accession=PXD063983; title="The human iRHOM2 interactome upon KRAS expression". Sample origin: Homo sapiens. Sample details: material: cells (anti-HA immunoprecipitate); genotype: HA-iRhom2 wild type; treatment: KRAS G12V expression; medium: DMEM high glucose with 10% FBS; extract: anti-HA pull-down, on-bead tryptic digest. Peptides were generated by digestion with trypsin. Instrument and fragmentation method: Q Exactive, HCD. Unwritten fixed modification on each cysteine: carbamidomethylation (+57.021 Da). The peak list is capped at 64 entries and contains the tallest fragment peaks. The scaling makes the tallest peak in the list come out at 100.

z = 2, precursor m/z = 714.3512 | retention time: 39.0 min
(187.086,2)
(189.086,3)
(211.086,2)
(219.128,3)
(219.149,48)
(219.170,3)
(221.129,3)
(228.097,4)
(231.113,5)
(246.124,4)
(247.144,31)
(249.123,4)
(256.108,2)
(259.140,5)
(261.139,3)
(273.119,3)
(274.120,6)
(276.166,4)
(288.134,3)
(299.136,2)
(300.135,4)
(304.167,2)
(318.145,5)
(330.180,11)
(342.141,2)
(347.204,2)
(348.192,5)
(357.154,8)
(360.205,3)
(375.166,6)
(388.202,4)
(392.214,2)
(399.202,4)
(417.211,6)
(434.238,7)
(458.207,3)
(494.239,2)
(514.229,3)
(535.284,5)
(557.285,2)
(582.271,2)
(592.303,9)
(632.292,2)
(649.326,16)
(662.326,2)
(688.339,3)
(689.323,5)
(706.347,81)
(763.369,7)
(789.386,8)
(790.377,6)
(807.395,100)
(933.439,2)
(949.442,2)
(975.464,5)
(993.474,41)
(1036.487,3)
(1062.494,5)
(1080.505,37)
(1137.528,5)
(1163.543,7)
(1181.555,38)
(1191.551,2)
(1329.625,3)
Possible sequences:
#1 VFTSWTGGGTSATR	99%
Cleavages seen: 11 of 13 | Organism: Lysobacter enzymogenes | Order taken from the database: V1-F2, T13-R14
Ion assignments:
(187.086,2) "none"
(189.086,3) "TS internal"
(211.086,2) "none"
(219.128,3) "none"
(219.149,48) "a2"
(219.170,3) "none"
(221.129,3) "FT-CO internal"
(228.097,4) "none"
(231.113,5) "FT-H2O internal"
(246.124,4) "SW-CO internal"
(247.144,31) "b2"
(249.123,4) "FT internal"
(256.108,2) "SW-H2O internal"
(259.140,5) "y2-NH3"
(261.139,3) "none"
(273.119,3) "TGGG internal"
(274.120,6) "SW internal"
(276.166,4) "y2"
(288.134,3) "WT internal"
(299.136,2) "none"
(300.135,4) "none"
(304.167,2) "none"
(318.145,5) "none"
(330.180,11) "b3-H2O"
(342.141,2) "none"
(347.204,2) "y3"
(348.192,5) "b3"
(357.154,8) "TSW-H2O internal"
(360.205,3) "none"
(375.166,6) "TSW internal"
(388.202,4) "none"
(392.214,2) "none"
(399.202,4) "none"
(417.211,6) "b4-H2O"
(434.238,7) "y4"
(458.207,3) "none"
(494.239,2) "none"
(514.229,3) "none"
(535.284,5) "y5"
(557.285,2) "none"
(582.271,2) "y12-H2O 2+"
(592.303,9) "y6"
(632.292,2) "none"
(649.326,16) "y7"
(662.326,2) "none"
(688.339,3) "y8-H2O"
(689.323,5) "y8-NH3"
(706.347,81) "y8"
(763.369,7) "none"
(789.386,8) "y9-H2O"
(790.377,6) "none"
(807.395,100) "y9"
(933.439,2) "none"
(949.442,2) "none"
(975.464,5) "y10-H2O"
(993.474,41) "y10"
(1036.487,3) "none"
(1062.494,5) "y11-H2O"
(1080.505,37) "y11"
(1137.528,5) "none"
(1163.543,7) "y12-H2O"
(1181.555,38) "y12"
(1191.551,2) "none"
(1329.625,3) "none"